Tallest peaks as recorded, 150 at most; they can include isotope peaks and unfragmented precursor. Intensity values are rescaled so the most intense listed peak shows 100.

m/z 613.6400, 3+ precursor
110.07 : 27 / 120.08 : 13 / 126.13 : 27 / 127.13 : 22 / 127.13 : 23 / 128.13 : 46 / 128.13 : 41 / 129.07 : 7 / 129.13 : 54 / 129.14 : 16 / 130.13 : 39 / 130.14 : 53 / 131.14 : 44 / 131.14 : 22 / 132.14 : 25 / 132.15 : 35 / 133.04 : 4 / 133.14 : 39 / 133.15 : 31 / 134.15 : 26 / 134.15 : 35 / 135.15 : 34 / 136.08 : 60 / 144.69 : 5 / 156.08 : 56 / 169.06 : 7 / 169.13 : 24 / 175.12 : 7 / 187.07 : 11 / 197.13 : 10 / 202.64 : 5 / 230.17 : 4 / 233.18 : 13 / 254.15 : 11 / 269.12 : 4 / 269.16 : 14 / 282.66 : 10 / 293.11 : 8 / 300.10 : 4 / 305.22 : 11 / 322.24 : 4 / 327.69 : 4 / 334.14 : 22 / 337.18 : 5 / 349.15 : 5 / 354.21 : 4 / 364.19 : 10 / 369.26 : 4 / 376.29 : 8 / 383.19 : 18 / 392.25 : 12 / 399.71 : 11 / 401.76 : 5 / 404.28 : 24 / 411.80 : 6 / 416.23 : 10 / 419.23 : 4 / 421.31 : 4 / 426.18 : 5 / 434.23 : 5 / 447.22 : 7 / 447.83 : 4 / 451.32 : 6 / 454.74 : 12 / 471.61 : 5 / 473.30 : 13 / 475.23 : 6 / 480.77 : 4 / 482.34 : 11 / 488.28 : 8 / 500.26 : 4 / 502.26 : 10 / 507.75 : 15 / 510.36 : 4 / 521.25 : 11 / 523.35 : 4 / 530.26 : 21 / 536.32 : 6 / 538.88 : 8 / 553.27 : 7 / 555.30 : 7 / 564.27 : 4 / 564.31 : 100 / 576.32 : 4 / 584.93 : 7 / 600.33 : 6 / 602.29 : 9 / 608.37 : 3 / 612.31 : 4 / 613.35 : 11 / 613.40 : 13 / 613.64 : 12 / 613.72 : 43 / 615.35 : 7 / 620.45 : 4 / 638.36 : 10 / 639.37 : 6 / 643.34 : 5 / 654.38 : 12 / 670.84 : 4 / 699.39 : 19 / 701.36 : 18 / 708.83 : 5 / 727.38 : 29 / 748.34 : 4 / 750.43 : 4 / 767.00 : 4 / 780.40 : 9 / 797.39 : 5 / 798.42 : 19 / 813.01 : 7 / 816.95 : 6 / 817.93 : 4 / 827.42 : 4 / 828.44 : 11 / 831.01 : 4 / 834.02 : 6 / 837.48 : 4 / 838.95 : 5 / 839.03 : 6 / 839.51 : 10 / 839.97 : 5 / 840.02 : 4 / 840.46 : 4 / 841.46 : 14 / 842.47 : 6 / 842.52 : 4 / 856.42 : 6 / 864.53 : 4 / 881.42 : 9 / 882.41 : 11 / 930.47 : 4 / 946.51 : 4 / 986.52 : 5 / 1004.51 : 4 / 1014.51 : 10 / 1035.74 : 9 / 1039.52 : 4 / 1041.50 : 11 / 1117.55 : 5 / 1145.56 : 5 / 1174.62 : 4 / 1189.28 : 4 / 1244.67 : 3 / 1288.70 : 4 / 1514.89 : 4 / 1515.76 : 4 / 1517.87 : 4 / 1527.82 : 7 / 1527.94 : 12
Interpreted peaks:
- y1 +H, 156.08
- y2 +I, 269.16
- y3 +F, 416.23
- y5 +GE, 602.29
- y6 +V, 701.36
- y7 +P, 798.42
- y7++, 399.71
- b1 +[+304.2071]-V, 404.28
- b2 +C[+57.0215], 564.31
- b3 +Y, 727.38
- b4 +E, 856.42
- b6 +GQ, 1041.50
- y7-H2O, 780.40
- y8-H2O++, 454.74
- a1, 376.29
- a2, 536.32
- a3, 699.39
- precursor+++, 613.64
- internal EG-H2O, 169.06
- internal PV-CO, 169.13
- internal EG, 187.07
- internal PV, 197.13
- internal PVG, 254.15
- internal YE, 293.11
- internal GEF, 334.14
- internal PVGE, 383.19
- internal GEFI, 447.22
- internal PVGEF, 530.26
- internal PVGEFI, 643.34
- imm. H, 110.07
- imm. F, 120.08
- imm. C(cam), 133.04
- imm. Y, 136.08
- tag ion, 305.22
- reporter ion, 126.13
- reporter ion, 127.13
- reporter ion, 127.13
- reporter ion, 128.13
- reporter ion, 128.13
- reporter ion, 129.13
- reporter ion, 129.14
- reporter ion, 130.13
- reporter ion, 130.14
- reporter ion, 131.14
- reporter ion, 131.14
- reporter ion, 132.14
- reporter ion, 132.15
- reporter ion, 133.14
- reporter ion, 133.15
- reporter ion, 134.15
- reporter ion, 134.15
- reporter ion, 135.15
Interpretation: [+304.2071]-VC[+57.0215]YEGQPVGEFIH
Estimated confidence: confident, 99%
Modifications: a TMTpro tag on the N-terminus and carbamidomethylation on C2 | Monoisotopic mass: 1837.8994 Da | Explained intensity: 66% | Bond coverage: 10 of 12 | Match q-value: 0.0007 | Source protein: Glycerol-3-phosphate dehydrogenase [NAD(+)], cytoplasmic (GPD1, P21695) | Location: 328-340 | Protein's organism: Homo sapiens | Observed mass: 1837.898 Da | Specificity: one end was not made by the enzyme | Order not fixed by the main ion series: G5-Q6, G9-E10

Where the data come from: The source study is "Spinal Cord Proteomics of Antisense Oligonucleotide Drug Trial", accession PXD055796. Source organism: Homo sapiens. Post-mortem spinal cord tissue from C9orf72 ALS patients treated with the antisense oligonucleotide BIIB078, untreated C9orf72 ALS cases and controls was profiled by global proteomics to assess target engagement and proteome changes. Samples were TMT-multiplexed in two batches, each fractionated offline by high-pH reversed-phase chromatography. Experimental condition: run type: fraction series; material: spinal cord tissue; extract: high-pH reversed-phase peptide fraction; fraction: 60. Digestion protease: trypsin. The spectra come from Orbitrap Astral, and fragmentation was by HCD.